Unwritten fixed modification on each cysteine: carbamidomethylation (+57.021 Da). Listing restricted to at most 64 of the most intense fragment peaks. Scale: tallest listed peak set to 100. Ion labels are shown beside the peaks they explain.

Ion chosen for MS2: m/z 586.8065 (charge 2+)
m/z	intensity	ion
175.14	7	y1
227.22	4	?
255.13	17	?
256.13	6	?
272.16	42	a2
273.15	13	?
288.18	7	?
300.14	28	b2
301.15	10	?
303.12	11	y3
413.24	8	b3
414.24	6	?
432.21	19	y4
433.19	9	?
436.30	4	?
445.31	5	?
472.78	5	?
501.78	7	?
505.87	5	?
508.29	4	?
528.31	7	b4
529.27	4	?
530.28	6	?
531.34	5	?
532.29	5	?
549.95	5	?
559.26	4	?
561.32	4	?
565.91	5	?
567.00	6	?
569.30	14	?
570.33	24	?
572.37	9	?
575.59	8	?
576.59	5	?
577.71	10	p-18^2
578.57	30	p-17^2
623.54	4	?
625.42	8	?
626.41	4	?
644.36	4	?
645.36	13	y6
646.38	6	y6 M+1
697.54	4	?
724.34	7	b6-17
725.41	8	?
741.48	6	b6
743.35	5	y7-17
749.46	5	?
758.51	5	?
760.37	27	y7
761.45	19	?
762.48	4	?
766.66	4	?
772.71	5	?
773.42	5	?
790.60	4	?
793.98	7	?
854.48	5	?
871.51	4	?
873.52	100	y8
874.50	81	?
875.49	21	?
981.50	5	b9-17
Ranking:
* WLLDNVEGAR	very strong
Modified residues: none | Molecular formula: C52H81N15O16 | Matched intensity: 45% | Bonds covered: 6 of 9 | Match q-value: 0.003 | Order taken from the database: W1-L2, N5-V6, G8-A9

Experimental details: Protein digestion was performed with trypsin. Low-resolution MS/MS; allow 0.5 m/z on fragment masses.